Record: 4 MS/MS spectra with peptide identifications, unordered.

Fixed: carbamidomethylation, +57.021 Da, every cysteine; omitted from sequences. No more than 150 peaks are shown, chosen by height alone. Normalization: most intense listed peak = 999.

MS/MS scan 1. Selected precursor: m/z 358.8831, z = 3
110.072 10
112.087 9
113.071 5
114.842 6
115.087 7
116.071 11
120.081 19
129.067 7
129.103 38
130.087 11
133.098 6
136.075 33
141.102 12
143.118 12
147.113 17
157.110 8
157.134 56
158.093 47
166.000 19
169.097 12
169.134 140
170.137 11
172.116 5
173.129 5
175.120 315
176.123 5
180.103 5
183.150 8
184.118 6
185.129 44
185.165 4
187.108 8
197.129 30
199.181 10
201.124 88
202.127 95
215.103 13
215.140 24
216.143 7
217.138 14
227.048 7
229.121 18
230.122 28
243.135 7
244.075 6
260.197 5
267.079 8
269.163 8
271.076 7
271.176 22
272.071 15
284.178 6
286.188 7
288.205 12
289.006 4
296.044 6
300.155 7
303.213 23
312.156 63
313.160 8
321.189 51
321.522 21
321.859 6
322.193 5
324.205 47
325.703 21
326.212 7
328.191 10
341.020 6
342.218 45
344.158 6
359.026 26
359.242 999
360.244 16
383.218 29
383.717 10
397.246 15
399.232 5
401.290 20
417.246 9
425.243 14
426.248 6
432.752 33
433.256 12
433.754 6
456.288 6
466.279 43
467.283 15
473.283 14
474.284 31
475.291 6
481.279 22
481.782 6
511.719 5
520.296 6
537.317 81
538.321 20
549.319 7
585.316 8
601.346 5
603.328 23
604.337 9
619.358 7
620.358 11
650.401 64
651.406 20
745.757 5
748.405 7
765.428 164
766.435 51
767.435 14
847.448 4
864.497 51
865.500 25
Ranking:
- LPVDIAYKR (prob. 99%)
Monoisotopic mass: 1073.6233 Da
Species: Homo sapiens
Peak identities:
imm(R-NH3) 112.087
imm(Y) 136.075
y1-H2O 157.110
int. IA-CO 157.134
y1-NH3 158.093
int. PV-CO 169.134
int. PV-CO iso1 170.137
y1 175.120
y1 iso1 176.123
a2 183.150
int. IA 185.129
int. VD-CO 187.108
int. PV 197.129
int. DI-CO 201.124
int. VD 215.103
int. DI 229.121
y4 2+ 269.163
y2-NH3 286.188
int. DIA 300.155
y2 303.213
int. PVD 312.156
int. PVD iso1 313.160
y8 3+ 321.189
y8 3+ iso1 321.522
y8 3+ iso2 321.859
y8 3+ iso3 322.193
y5 2+ 325.703
y6 2+ 383.218
y6 2+ iso1 383.717
a4 397.246
b4 425.243
b4 iso1 426.248
y7 2+ 432.752
y7 2+ iso1 433.256
y7 2+ iso2 433.754
y3 466.279
y3 iso1 467.283
y8 2+ 481.279
y8 2+ iso1 481.782
y4 537.317
y4 iso1 538.321
y5 650.401
y5 iso1 651.406
y6-NH3 748.405
y6 765.428
y6 iso1 766.435
y6 iso2 767.435
y7 864.497
y7 iso1 865.500

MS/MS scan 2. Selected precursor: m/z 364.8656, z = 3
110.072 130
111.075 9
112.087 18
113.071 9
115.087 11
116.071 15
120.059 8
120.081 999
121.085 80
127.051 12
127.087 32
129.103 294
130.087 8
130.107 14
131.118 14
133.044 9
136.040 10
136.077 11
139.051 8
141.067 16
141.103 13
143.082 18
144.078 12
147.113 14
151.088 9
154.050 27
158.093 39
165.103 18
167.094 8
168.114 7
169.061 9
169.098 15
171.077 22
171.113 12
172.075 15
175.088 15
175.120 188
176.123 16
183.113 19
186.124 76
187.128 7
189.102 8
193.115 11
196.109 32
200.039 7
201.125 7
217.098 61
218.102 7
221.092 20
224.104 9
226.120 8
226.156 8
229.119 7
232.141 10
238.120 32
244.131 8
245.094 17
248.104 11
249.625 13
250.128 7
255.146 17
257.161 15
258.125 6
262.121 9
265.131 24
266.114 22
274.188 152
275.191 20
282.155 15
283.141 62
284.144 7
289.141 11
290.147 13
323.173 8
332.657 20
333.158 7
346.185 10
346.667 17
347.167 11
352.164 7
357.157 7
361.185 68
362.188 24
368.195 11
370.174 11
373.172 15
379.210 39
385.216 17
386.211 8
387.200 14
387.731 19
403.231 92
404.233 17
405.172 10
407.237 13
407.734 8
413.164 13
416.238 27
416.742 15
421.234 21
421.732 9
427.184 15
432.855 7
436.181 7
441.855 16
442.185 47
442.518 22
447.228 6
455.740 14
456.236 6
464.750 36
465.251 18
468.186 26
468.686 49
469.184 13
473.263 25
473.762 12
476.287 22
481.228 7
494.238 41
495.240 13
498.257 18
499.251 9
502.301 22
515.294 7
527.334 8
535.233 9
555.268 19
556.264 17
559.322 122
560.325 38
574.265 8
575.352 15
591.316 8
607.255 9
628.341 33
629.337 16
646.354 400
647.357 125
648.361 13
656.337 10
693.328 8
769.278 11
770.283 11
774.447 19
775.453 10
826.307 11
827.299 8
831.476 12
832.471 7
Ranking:
- FNGKSGVEVR (prob. 99%)
Monoisotopic mass: 1091.5724 Da
Species: Homo sapiens
Peak identities:
imm(R-NH3) 112.087
imm(F) 120.081
imm(F) iso1 121.085
y1-NH3 158.093
y1 175.120
y1 iso1 176.123
int. GK 186.124
int. GK iso1 187.128
y3-H2O 2+ 193.115
int. VE-CO 201.125
int. SGV-H2O 226.120
int. VE 229.119
int. SGV 244.131
b2-NH3 245.094
y2-NH3 257.161
b2 262.121
y2 274.188
y2 iso1 275.191
int. SGVE 373.172
y7-NH3 2+ 379.210
y3-H2O 385.216
y3-NH3 386.211
int. NGKS 387.200
y7 2+ 387.731
y3 403.231
y3 iso1 404.233
y8-H2O 2+ 407.237
y8 2+ 416.238
y8 2+ iso1 416.742
y9-NH3 2+ 464.750
y9-NH3 2+ iso1 465.251
y9 2+ 473.263
y9 2+ iso1 473.762
y4 502.301
y5 559.322
y5 iso1 560.325
b6-NH3 574.265
y6-H2O 628.341
y6 646.354
y6 iso1 647.357
y6 iso2 648.361
y7 774.447
y7 iso1 775.453
y8 831.476

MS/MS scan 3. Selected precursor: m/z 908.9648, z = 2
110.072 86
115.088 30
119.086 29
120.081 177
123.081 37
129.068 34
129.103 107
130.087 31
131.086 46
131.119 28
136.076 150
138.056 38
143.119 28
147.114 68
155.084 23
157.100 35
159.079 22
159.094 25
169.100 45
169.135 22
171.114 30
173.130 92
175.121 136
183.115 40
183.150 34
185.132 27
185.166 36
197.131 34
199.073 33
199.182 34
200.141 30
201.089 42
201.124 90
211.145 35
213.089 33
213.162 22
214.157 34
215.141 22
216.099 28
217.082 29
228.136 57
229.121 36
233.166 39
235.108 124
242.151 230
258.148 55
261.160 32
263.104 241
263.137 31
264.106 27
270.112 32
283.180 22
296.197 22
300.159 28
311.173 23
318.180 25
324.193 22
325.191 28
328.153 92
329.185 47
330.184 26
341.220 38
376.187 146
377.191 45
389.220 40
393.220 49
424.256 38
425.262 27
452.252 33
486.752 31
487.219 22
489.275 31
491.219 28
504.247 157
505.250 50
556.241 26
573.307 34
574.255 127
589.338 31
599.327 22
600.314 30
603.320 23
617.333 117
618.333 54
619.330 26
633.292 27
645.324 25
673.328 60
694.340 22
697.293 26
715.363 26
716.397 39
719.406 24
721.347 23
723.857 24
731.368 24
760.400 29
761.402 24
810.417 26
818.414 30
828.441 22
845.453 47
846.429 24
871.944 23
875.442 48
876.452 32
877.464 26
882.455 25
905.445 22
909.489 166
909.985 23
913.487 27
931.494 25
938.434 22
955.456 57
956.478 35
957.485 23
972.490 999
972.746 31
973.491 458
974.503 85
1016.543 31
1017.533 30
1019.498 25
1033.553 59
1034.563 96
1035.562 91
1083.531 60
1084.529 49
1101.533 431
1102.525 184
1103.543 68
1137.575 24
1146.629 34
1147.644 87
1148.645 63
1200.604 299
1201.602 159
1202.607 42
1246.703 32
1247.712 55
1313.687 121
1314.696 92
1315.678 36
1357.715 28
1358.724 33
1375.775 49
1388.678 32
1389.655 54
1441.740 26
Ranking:
- DFLQLVEPGGGGSANSLR (prob. 99%)
Monoisotopic mass: 1815.9115 Da
Species: Homo sapiens
Peak identities:
imm(F) 120.081
int. PG 155.084
int. SA 159.079
int. SL-CO 173.130
y1 175.121
int. SL-H2O 183.115
int. LV-CO 185.166
int. SL 201.124
int. LV 213.162
int. LQ-CO 214.157
int. GSA 216.099
int. VE 229.121
int. FL-CO 233.166
a2 235.108
int. LQ 242.151
int. FL 261.160
b2 263.104
b2 iso1 264.106
int. QLV 341.220
b3 376.187
b3 iso1 377.191
int. FLQ 389.220
y11 2+ 486.752
b4-NH3 487.219
y4 489.275
b4 504.247
b4 iso1 505.250
a5 589.338
b5-H2O 599.327
b5-NH3 600.314
b5 617.333
b5 iso1 618.333
b6 716.397
y9 818.414
b7 845.453
y10 875.442
y10 iso1 876.452
y11-NH3 955.456
y11 972.490
y11 iso1 973.491
y12-H2O 1083.531
y12-H2O iso1 1084.529
y12 1101.533
y13 1200.604
y13 iso1 1201.602
y13 iso2 1202.607
y14 1313.687
y14 iso1 1314.696
y15 1441.740

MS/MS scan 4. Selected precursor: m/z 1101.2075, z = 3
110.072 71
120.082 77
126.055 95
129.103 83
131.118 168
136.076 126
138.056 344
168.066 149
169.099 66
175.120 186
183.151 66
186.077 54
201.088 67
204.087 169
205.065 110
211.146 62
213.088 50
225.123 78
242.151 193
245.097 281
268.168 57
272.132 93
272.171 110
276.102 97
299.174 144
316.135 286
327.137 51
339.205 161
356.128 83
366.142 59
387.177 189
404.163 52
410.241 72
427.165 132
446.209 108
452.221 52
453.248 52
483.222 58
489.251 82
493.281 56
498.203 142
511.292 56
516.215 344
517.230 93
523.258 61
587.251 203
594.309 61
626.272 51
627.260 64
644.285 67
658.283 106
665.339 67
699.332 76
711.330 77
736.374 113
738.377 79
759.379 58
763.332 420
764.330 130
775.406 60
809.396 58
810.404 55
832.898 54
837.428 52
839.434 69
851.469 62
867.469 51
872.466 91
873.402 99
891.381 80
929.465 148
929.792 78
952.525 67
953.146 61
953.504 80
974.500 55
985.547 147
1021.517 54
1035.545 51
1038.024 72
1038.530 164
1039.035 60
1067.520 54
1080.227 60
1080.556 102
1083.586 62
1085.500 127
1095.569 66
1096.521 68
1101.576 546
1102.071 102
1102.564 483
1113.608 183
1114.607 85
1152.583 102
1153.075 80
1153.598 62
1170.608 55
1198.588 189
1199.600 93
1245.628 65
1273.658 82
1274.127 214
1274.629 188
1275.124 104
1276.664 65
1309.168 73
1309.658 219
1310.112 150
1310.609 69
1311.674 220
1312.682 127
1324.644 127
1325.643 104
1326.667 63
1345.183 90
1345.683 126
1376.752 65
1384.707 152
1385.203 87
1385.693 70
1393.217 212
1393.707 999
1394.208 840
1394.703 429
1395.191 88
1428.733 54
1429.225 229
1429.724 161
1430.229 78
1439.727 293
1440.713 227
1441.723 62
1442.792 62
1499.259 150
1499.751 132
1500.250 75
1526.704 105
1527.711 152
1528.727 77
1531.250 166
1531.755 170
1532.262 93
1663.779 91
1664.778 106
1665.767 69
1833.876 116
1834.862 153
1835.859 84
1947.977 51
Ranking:
- LQGM[Oxidation]APAAGADLDKIGLHSDSQEELWMFVR (prob. 90%)
Monoisotopic mass: 3300.5907 Da
Species: Homo sapiens
Peak identities:
imm(H) 110.072
imm(F) 120.082
y1 175.120
b2-NH3 225.123
b2 242.151
b3 299.174
b4 446.209
b5-CH4SO 453.248
y11-H2O 2+ 711.330
y5 738.377
y6 851.469
y17 2+ 1038.024
y17 2+ iso1 1038.530
y17 2+ iso2 1039.035
b25-NH3 2+ 1274.127
b25-NH3 2+ iso1 1274.629
b25-NH3 2+ iso2 1275.124
y23 2+ 1309.168
y10 1324.644
y10 iso1 1325.643
y25 2+ 1393.217
y26 2+ 1428.733
y12 1526.704
y12 iso1 1527.711
y12 iso2 1528.727
y13 1663.779
y13 iso1 1664.778
y13 iso2 1665.767
y15 1833.876

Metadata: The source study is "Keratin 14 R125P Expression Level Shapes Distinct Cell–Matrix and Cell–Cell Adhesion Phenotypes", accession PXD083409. Sample source (organism): Homo sapiens. Experimental condition: material: integrin adhesion complexes from keratinocytes; time: 72 h culture; extract: DTBP-crosslinked integrin adhesion complex isolation, in-gel trypsin digestion. Protease for the digest: trypsin. The peptides were measured on Q Exactive HF.